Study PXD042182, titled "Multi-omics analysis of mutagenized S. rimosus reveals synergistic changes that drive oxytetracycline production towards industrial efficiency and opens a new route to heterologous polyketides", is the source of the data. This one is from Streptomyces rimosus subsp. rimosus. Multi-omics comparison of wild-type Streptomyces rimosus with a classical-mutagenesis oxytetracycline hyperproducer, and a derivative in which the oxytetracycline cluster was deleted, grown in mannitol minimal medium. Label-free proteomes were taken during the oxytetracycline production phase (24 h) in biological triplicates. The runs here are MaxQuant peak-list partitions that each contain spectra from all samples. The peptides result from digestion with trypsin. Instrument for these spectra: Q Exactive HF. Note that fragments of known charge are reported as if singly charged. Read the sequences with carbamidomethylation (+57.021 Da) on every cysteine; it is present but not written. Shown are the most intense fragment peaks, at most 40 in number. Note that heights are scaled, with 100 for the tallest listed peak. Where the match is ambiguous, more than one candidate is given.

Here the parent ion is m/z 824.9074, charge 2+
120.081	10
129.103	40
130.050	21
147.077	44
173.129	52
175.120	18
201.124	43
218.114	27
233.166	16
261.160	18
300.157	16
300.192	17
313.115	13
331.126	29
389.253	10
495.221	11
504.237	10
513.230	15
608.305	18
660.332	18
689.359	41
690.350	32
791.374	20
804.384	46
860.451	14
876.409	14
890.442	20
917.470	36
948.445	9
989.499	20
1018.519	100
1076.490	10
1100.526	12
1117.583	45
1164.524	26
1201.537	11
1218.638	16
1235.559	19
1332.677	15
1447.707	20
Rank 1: SLDGGTVTLDGQDLTR picked at isotope +1 - 0.90
Modified residues: none
Elemental formula: C67H114N20O28
Observed mass: 1647.800 Da (M+1 peak)
Marked peaks:
120.081	10 = unassigned
129.103	40 = unassigned
130.050	21 = unassigned
147.077	44 = unassigned
173.129	52 = a2
175.120	18 = y1
201.124	43 = b2
218.114	27 = unassigned
233.166	16 = unassigned
261.160	18 = unassigned
300.157	16 = unassigned
300.192	17 = unassigned
313.115	13 = unassigned
331.126	29 = int DGGT
389.253	10 = y3
495.221	11 = unassigned
504.237	10 = unassigned
513.230	15 = b6-H2O
608.305	18 = unassigned
660.332	18 = unassigned
689.359	41 = y6
690.350	32 = unassigned
791.374	20 = unassigned
804.384	46 = y7
860.451	14 = unassigned
876.409	14 = unassigned
890.442	20 = unassigned
917.470	36 = y8
948.445	9 = unassigned
989.499	20 = unassigned
1018.519	100 = y9
1076.490	10 = unassigned
1100.526	12 = unassigned
1117.583	45 = y10
1164.524	26 = unassigned
1201.537	11 = unassigned
1218.638	16 = y11
1235.559	19 = unassigned
1332.677	15 = y13
1447.707	20 = y14